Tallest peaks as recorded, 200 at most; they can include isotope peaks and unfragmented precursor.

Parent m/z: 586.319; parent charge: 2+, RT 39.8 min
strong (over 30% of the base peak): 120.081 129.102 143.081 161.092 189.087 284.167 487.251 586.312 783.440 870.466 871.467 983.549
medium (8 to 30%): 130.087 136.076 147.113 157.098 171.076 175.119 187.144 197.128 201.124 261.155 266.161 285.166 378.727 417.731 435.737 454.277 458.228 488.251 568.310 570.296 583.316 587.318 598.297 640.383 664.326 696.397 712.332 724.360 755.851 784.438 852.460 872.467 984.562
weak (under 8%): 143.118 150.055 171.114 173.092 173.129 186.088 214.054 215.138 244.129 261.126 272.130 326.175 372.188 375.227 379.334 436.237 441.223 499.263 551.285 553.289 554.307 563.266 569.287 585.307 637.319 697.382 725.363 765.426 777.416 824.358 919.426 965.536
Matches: {"STLSSLEGIHK": "99%"}
Formula: C50H86N14O18
Theoretical neutral mass: 1170.6245 Da
Explained intensity: 55%
Bonds covered: 8 of 10
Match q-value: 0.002
Termini: one end was not made by the enzyme
Matched peaks:
  147.11 y1+
  284.17 y2+
  454.28 y4+
  583.32 y5+
  696.40 y6+
  783.44 y7+
  870.47 y8+
  435.74 y8++
  983.55 y9+
  189.09 b2+
  129.10 y1-H2O+
  130.09 y1-NH3+
  266.16 y2-H2O+
  765.43 y7-H2O+
  852.46 y8-H2O+
  965.54 y9-H2O+
  171.08 b2-H2O+
  458.23 b5-H2O+
  161.09 a2+
  143.12 int(GI-CO)
  171.11 int(GI)
  173.13 int(LS-CO)
  187.14 int(TL-CO)
  197.13 int(TL-H2O)
  201.12 int(LS)
  215.14 int(TL)
  436.24 y8++ iso1
  784.44 y7+ iso1
  871.47 y8+ iso1
  872.47 y8+ iso2

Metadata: Digestion was done with trypsin. Acquisition was done on Q Exactive HF.